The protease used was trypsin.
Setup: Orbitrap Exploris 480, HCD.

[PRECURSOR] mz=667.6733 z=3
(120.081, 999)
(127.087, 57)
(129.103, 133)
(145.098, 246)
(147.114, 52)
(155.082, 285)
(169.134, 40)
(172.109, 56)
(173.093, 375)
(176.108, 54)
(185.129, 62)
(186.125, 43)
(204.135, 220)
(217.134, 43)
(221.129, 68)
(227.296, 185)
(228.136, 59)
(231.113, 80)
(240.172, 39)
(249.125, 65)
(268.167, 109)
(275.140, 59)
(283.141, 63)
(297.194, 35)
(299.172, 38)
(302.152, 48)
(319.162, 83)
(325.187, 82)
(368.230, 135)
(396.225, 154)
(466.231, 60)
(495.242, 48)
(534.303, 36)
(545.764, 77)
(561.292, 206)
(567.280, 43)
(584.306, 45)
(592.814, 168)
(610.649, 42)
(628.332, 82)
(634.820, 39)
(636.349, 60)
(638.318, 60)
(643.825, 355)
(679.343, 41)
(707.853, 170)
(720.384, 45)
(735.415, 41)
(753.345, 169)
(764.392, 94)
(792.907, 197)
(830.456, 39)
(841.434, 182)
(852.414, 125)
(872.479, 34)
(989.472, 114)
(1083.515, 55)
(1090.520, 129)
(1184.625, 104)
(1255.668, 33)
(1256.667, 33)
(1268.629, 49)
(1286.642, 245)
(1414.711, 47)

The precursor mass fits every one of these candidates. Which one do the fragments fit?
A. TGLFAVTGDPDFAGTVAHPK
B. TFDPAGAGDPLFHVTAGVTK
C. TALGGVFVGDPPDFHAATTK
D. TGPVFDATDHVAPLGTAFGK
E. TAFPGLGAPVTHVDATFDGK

E
Matching b and y ions: 1 for A, 2 for B, 3 for C, 3 for D and 21 for E.

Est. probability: 99%
Peak identities:
mz,ion
120.081,Imm-F
129.103,y1-H2O
145.098,a2
147.114,y1
155.082,b2-H2O
173.093,b2
186.125,y2-H2O
204.135,y2
221.129,internal-TF-CO
228.136,internal-GLG
231.113,internal-TF-H2O
249.125,internal-TF
268.167,internal-PGL
275.140,y5-H2O²⁺
299.172,internal-GLGA
302.152,b3-H2O
319.162,y3
325.187,internal-PGLG
396.225,internal-PGLGA
466.231,y4
495.242,y9²⁺
534.303,internal-PVTHV
545.764,y10²⁺
561.292,y17³⁺
567.280,y5
634.820,y12-H2O²⁺
638.318,y6
643.825,y12²⁺
679.343,y13²⁺
707.853,y14²⁺
753.345,y7
764.392,y15²⁺
792.907,y16²⁺
841.434,y17²⁺
852.414,y8
989.472,y9
1090.520,y10
1268.629,y12-H2O
1286.642,y12
1414.711,y14